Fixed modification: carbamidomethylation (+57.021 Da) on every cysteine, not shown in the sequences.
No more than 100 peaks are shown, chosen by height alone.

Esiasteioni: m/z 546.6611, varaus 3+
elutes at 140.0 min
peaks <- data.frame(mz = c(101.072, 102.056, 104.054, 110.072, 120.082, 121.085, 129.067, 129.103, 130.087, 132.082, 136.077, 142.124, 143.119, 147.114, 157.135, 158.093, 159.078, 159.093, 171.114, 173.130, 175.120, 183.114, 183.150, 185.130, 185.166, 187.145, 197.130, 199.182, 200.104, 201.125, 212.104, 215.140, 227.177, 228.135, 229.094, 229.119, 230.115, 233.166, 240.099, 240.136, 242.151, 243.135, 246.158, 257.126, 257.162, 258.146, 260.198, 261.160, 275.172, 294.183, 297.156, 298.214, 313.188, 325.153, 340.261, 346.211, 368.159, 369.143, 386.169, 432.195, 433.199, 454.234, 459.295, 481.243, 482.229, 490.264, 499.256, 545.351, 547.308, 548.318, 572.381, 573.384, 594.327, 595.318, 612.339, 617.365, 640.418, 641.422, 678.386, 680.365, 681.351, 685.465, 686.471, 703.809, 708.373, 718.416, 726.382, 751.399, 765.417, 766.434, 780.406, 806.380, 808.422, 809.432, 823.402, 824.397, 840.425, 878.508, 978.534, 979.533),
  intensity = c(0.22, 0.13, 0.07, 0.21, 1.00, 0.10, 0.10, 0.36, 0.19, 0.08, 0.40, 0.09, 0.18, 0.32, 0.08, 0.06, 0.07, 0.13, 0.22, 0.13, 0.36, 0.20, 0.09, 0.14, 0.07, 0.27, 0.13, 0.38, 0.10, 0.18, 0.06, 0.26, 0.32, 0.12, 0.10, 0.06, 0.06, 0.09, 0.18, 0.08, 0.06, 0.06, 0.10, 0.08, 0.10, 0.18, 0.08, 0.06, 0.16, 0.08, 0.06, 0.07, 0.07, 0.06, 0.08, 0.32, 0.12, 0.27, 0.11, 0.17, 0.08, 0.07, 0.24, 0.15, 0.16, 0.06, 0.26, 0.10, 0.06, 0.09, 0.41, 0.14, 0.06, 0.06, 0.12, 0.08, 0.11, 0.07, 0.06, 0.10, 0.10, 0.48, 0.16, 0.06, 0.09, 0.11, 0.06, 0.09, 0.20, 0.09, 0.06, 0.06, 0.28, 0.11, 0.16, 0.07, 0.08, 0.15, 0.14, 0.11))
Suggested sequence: QQEIINNLLLLAQK (prob. 99%)
Formula: C73H128N20O22 | Mass error: +6.3 ppm | Matched intensity: 38% | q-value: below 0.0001 | Protein: Uncharacterized protein (CAALFM_CR06930WA, A0A1D8PTB7) | Stretches of unproven order: none
Explained peaks:
ion	m/z
y1	147.114
y2	275.172
y3	346.211
y4	459.295
y5	572.381
y6	685.465
b2	257.126
b3	386.169
b4	499.256
b5	612.339
b6	726.382
b7	840.425
y1-H2O	129.103
y1-NH3	130.087
y2-H2O	257.162
y2-NH3	258.146
b2-NH3	240.099
b3-H2O	368.159
b3-NH3	369.143
b4-H2O	481.243
b4-NH3	482.229
b5-H2O	594.327
b5-NH3	595.318
b6-H2O	708.373
b7-NH3	823.402
a1	101.072
int. LLA	298.214
int. LAQ	313.188
int. LLL	340.261
imm E	102.056
y5 M+1	573.384
y6 M+1	686.471

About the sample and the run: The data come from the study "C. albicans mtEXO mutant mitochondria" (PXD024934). The sample material stems from Candida albicans. Digested with trypsin. Fragmentation was carried out by HCD, with LTQ Orbitrap Elite as the instrument.